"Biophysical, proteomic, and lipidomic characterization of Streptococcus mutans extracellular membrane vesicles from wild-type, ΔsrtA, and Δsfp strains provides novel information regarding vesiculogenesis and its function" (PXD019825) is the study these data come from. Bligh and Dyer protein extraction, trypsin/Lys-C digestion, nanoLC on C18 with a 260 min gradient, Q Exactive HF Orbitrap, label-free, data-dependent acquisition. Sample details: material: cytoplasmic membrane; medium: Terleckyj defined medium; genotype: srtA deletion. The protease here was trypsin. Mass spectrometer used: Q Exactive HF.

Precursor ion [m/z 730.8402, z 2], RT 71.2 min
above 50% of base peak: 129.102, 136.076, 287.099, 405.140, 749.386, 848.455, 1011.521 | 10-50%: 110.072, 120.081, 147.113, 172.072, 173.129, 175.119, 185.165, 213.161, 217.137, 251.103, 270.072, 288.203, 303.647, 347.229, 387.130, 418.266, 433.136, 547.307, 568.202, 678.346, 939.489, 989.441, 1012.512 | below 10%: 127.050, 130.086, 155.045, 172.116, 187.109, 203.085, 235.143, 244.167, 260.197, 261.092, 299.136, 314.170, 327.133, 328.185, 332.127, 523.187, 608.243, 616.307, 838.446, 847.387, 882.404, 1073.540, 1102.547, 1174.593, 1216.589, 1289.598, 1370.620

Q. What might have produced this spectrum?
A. GNDYYVAMEASLK - high

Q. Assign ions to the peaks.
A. y1-H2O (129.102), y1-NH3 (130.086), imm. Y (136.076), y1 (147.113), b2-NH3 (155.045), b2 (172.072), int AM (203.085), y2 (260.197), int ME (261.092), b3-NH3 (270.072), b3 (287.099), int YY (327.133), int AME (332.127), y3 (347.229), y4 (418.266), b4-NH3 (433.136), y5 (547.307), y6 (678.346), y7 (749.386), y8 (848.455), y9 (1011.521), y11 (1289.598)
Probable co-eluting peptide: MINYTSTFTLNR [z=2] - y1 (175.119), y7 (838.446), y8 (939.489), y9 (1102.547), y10 (1216.589)